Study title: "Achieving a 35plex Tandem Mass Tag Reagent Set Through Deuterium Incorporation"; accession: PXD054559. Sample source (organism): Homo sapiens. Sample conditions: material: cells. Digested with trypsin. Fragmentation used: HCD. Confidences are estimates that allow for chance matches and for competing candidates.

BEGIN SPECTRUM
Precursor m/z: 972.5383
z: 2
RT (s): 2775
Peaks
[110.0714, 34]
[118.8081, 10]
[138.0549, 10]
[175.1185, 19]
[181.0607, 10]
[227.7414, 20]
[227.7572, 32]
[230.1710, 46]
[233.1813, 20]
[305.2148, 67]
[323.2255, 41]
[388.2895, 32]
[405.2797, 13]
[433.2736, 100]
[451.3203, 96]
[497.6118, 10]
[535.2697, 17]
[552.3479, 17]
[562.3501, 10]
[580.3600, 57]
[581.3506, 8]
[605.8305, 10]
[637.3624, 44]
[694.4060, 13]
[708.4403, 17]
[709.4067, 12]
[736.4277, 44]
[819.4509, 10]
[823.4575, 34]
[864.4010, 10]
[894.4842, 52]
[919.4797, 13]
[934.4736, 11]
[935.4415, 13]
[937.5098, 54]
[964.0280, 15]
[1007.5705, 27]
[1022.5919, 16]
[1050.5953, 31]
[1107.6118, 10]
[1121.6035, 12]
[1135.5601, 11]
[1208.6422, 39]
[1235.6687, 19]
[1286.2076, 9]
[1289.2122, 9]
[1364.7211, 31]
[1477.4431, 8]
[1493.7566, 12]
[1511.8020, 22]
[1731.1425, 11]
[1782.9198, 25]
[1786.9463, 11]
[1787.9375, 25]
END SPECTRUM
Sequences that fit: {"[TMTpro]-QFGVSNLGQEEK[TMTpro]": 0.99}
Modified residues: a TMTpro tag on the N-terminus and a TMTpro tag on K12; Formula: C73[13C]14H140N18[15N]4O27; Explained intensity: 64%; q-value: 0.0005; From protein: Nuclear pore complex protein Nup153 (NUP153, P49790); Position in protein: 999-1010; Protein's organism: Homo sapiens; Measured neutral mass: 1943.062 Da; Specificity: one end was not made by the enzyme; Order not shown by the fragments: F2-G3
Ion assignments:
305.2148	intact tag
405.2797	a1
433.2736	b1
451.3203	y1
552.3479	a2
562.3501	y2-H2O
580.3600	y2
637.3624	b3
708.4403	a4
709.4067	y3
736.4277	b4
819.4509	y4-H2O
823.4575	b5
894.4842	y5
937.5098	b6
964.0280	p-NH3(2+)
1007.5705	y6
1022.5919	a7
1050.5953	b7
1107.6118	b8
1121.6035	y7
1208.6422	y8
1235.6687	b9
1364.7211	b10
1493.7566	b11
1511.8020	y11